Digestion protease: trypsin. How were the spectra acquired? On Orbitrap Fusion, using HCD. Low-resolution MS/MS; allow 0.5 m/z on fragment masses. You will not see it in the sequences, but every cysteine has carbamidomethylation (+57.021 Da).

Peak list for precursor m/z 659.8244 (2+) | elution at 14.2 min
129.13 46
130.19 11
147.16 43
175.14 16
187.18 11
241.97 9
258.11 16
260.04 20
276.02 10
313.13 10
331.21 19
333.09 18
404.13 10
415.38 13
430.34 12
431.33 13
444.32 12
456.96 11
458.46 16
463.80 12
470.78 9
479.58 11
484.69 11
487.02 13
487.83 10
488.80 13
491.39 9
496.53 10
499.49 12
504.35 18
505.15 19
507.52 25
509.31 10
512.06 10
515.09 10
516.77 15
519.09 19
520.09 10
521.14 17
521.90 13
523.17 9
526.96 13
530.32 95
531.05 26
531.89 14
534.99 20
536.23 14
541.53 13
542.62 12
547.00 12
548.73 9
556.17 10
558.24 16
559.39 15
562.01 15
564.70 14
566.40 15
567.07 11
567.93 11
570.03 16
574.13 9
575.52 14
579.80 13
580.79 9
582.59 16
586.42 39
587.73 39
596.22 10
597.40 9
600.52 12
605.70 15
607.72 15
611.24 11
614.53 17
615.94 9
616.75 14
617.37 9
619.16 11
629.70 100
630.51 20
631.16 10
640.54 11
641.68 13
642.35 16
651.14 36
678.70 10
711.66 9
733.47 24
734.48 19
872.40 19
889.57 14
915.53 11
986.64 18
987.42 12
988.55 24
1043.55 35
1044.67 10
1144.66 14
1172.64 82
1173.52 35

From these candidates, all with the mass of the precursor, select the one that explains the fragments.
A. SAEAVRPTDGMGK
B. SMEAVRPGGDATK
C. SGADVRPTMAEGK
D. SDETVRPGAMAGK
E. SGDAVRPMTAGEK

Answer: E

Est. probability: 0.99
Fragment matches: 129.13 [y_1-H2O], 147.16 [y_1], 260.04 [b_3], 276.02 [y_2], 313.13 [b_4-H2O], 331.21 [b_4], 333.09 [y_3], 404.13 [y_4], 430.34 [b_5], 505.15 [y_5], 530.32 [y_10^2+], 586.42 [b_6], 587.73 [y_11^2+], 651.14 [precursor-H2O^2+], 733.47 [y_7], 889.57 [y_8], 915.53 [b_9], 986.64 [b_10], 988.55 [y_9], 1043.55 [b_11], 1044.67 [b_11 isotope], 1172.64 [b_12], 1173.52 [b_12 isotope]